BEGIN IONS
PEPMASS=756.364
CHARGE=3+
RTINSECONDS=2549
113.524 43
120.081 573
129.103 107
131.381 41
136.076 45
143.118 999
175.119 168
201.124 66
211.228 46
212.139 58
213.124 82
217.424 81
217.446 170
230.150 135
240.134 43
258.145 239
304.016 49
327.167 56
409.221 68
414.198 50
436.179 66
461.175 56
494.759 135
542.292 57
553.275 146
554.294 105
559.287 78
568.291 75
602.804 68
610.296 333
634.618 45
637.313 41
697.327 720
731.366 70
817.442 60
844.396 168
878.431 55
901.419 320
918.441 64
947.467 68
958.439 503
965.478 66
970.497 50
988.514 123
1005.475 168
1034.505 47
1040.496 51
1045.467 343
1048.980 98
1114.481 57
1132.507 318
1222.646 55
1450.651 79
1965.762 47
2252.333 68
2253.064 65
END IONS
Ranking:
* [Carbamidomethyl]-ISSSKGSLGGGFSSGGFSGGSFSR: 90%
PTMs: carbamidomethylation on the N-terminus
Elemental formula: C96H147N29O35
Calculated monoisotopic mass: 2266.0614 Da
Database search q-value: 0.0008
Source protein: Keratin, type I cytoskeletal 10 (KRT10, P13645)
Protein's organism: Homo sapiens
Residues whose order the peaks leave open: K5-L8, G20-S21, F22-S23
Fragment assignments:
  175.119 y1
  409.221 y3
  553.275 y5
  610.296 y6
  697.327 y7
  844.396 y8
  901.419 y9
  958.439 y10
  1045.467 y11
  1132.507 y12
  1450.651 y16
  918.441 y20(2+)
  1005.475 y22(2+)
  1048.980 y23(2+)
  258.145 b2
  817.442 b8
  988.514 b11
  494.759 b11(2+)
  568.291 b12(2+)
  1114.481 y12-18
  240.134 b2-18
  327.167 b3-18
  414.198 b4-18
  542.292 b5-18
  970.497 b11-18
  559.287 b12-18(2+)
  602.804 b13-18(2+)
  143.118 a1
  230.150 a2
  201.124 internal-SL
  120.081 F immonium

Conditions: The sample was taken from Homo sapiens. Proteins were proteolysed with trypsin. Mass spectrometer Q Exactive, fragmentation HCD.